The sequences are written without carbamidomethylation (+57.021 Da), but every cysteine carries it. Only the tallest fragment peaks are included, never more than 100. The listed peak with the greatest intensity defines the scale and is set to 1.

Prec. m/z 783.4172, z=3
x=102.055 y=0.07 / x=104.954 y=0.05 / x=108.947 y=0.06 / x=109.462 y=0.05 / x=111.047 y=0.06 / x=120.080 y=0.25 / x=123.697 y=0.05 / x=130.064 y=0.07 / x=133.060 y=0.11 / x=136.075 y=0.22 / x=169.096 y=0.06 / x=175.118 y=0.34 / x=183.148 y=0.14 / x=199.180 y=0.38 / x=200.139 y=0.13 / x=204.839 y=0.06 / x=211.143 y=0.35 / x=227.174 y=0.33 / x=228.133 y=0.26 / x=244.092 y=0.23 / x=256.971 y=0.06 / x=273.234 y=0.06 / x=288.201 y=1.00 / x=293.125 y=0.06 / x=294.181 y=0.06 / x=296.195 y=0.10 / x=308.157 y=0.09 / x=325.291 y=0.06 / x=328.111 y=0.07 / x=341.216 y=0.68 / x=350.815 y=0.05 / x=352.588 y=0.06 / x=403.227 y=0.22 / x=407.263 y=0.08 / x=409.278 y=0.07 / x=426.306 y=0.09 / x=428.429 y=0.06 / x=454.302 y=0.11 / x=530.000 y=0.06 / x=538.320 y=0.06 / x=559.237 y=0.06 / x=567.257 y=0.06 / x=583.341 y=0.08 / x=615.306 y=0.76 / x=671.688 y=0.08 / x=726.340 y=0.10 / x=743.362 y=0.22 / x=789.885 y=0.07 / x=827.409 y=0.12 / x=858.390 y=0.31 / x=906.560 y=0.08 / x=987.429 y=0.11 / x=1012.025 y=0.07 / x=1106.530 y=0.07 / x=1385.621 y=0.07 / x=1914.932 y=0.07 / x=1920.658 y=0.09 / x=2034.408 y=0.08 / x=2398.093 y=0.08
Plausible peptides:
#1 LLNLIEPLLVDQEDQPDDLR 99%
Calculated mass: 2347.2271 Da | Error: +1.1 ppm | Matched intensity: 68% | Bond coverage: 11 of 19 | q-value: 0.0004 | Protein's organism: Brugia malayi | Observed mass: 2347.230 Da | Order taken from the database: I5-L8, L9-Q12, P16-D17
Ion assignments: 288.201 is y2 | 615.306 is y5 | 341.216 is b3 | 199.180 is a2 | 211.143 is PL internal | 175.118 is y1 | 227.174 is b2 | 858.390 is y7 | 228.133 is LN internal | 244.092 is DQ internal | 743.362 is y6 | 403.227 is y3 | 183.148 is PL-CO internal | 200.139 is LN-CO internal | 987.429 is y8 | 454.302 is b4 | 726.340 is y6-NH3 | 426.306 is a4 | 308.157 is y5^2 | 906.560 is b8 | 102.055 is imm. E | 328.111 is PDD internal | 538.320 is PLLVD internal

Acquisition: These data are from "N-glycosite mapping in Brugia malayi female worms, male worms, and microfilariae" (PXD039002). Source species: Brugia malayi. Sample details: material: whole worms; time: adult female; treatment: PNGase F deglycosylation in 18O water; extract: total tryptic peptides (no enrichment). Digestion: trypsin. Tandem mass spectra were obtained on Q Exactive by means of HCD fragmentation.